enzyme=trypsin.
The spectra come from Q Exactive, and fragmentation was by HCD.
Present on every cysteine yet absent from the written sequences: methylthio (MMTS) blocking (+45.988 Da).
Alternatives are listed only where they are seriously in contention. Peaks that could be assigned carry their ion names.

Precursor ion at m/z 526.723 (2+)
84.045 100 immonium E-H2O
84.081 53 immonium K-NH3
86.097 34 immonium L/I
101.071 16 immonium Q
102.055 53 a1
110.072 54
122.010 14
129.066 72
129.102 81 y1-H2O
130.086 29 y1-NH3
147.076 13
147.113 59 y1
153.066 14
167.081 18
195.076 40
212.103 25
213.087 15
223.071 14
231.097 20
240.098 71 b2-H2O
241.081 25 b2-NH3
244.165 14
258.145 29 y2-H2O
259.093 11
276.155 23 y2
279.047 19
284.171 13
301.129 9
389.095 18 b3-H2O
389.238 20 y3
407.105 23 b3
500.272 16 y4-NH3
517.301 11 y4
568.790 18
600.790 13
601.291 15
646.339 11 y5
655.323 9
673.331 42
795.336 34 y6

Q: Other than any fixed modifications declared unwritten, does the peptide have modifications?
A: No modifications to list.

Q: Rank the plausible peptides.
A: EQCEQLEK
Confidence in the match: 99%
Runners-up: none close

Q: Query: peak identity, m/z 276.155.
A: The annotation at m/z 276.155 is y2, which stands for the last 2 residues (EK), charge 1+.